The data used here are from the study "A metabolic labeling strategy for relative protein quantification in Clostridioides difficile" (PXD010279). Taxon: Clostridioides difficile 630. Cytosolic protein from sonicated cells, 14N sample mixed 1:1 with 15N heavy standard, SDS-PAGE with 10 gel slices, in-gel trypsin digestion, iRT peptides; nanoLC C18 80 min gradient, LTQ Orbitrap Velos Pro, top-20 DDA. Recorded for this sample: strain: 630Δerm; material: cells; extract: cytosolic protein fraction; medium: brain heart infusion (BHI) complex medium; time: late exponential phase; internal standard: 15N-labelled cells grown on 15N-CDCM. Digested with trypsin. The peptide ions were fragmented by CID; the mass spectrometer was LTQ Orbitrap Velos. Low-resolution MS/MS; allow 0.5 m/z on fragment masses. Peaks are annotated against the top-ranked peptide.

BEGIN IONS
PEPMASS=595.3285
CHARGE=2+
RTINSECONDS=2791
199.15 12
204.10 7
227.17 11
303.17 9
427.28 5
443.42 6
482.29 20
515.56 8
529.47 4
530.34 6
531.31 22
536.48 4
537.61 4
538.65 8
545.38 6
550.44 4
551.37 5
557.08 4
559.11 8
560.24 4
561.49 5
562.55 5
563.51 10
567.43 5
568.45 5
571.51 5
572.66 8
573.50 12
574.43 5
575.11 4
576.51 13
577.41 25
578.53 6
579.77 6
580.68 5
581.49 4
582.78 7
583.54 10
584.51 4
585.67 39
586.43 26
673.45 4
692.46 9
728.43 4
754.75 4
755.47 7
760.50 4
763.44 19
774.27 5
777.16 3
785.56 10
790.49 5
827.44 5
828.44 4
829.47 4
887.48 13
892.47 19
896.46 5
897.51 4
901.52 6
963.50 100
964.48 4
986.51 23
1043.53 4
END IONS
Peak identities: 963.50 (y9) | 986.51 (b9) | 482.29 (y9²⁺) | 892.47 (y8) | 763.44 (y7) | 887.48 (b8) | 199.15 (a2) | 227.17 (b2) | 692.46 (y6) | 303.17 (y3) | 204.10 (y2) | 545.38 (y5) | 427.28 (b4) | 1043.53 (b10) | 964.48 (y9+i)
Ranking:
* LIAEAM[Oxidation]EIVGK [99%]
Modifications: oxidation on M6
Formula: C52H92N12O17S
Theoretical neutral mass: 1188.6424 Da
Mass error: +0.0 ppm
Share of listed intensity explained: 41%
Cleavages seen: 8 of 10
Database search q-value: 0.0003
Source protein: Chaperonin GroEL (groEL, Q18CT5)
Protein positions: 159-169
Residues whose order the peaks leave open: E7-I8